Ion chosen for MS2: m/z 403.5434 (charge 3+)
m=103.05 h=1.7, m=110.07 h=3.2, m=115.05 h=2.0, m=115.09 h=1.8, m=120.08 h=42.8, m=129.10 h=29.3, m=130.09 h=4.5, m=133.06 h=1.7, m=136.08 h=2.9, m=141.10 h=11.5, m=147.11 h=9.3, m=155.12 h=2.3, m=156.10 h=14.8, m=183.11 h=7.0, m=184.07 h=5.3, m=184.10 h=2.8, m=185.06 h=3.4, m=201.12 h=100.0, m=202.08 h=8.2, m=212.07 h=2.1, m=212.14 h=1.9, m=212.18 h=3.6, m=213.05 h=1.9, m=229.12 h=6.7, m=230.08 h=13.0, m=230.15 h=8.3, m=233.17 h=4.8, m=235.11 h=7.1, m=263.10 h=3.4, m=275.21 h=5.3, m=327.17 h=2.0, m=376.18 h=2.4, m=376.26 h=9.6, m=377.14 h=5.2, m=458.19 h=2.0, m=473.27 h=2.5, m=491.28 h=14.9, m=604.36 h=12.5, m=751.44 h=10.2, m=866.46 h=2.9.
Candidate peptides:
* DINDFLDTKK: very strong, 99%
PTMs: none
Elemental formula: C53H85N13O19
Theoretical neutral mass: 1207.6085 Da
Error: -0.1 ppm
Bonds covered: 8 of 9
Protein: Ribonucleoside-diphosphate reductase subunit alpha (nrdE, P50620)
Residues: 257-266
Protein's organism: Bacillus subtilis
Precursor neutral mass: 1207.608 Da
Order taken from the database: D1-I2
Assigned peaks: 147.11 y1, 275.21 y2, 376.26 y3, 491.28 y4, 604.36 y5, 751.44 y6, 866.46 y7, 229.12 b2, 458.19 b4, 129.10 y1-H2O, 130.09 y1-NH3, 473.27 y4-H2O, 201.12 a2, 202.08 ND-CO internal, 212.14 TK-H2O internal, 230.08 ND internal, 230.15 TK internal, 235.11 DF-CO internal, 263.10 DF internal, 376.18 DFL internal, 377.14 NDF internal, 120.08 immonium F

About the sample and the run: Source species: Bacillus subtilis subsp. subtilis str. 168. Conditions of this sample: strain: 168. The protease used was trypsin. The instrument was Q Exactive.